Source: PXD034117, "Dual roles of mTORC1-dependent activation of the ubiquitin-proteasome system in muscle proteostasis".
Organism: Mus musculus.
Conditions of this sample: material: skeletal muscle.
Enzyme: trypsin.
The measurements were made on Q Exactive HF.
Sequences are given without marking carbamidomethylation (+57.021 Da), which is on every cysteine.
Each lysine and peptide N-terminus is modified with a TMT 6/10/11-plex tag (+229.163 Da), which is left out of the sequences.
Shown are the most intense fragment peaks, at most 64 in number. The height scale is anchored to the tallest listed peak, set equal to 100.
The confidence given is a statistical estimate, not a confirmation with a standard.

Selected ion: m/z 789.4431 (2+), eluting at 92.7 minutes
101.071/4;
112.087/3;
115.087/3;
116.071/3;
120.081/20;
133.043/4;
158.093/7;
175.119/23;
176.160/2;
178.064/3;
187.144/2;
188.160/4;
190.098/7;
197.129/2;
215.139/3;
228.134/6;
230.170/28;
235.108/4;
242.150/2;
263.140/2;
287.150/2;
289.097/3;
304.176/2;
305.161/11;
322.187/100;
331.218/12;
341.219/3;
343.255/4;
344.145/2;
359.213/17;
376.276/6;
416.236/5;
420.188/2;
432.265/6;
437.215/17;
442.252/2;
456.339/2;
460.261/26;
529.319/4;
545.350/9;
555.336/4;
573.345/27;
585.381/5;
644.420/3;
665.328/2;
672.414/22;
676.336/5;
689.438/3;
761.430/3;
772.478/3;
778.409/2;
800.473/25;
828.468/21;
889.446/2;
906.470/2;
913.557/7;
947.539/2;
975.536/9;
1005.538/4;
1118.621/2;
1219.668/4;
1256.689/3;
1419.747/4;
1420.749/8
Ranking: {"ETIVQLIDDFR": "99%"}
Mods: only the fixed ones | Mass error: +3.3 ppm | Cleavages seen: 9 of 10 | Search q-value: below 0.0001 | Species: Mus musculus | Precursor neutral mass: 1576.872 Da | Order not fixed by the main ion series: I7-D8
Marked peaks: 101.071 = Imm-Q, 112.087 = Imm-R-NH3, 120.081 = Imm-F, 158.093 = y1-NH3, 175.119 = y1, 187.144 = int. TI-CO, 197.129 = int. TI-H2O, 215.139 = int. TI, 228.134 = int. VQ, 230.170 = intact tag, 242.150 = int. QL, 304.176 = y2-H2O, 305.161 = y2-NH3, 322.187 = y2, 331.218 = a1, 341.219 = int. IVQ, 344.145 = int. IDD, 359.213 = b1, 420.188 = y3-NH3, 432.265 = a2, 437.215 = y3, 442.252 = b2-H2O, 460.261 = b2, 545.350 = a3, 555.336 = b3-H2O, 573.345 = b3, 644.420 = a4, 665.328 = y5, 672.414 = b4, 772.478 = a5, 778.409 = y6, 800.473 = b5, 889.446 = y7-NH3, 906.470 = y7, 913.557 = b6, 1005.538 = y8, 1118.621 = y9, 1219.668 = y10, 1256.689 = b9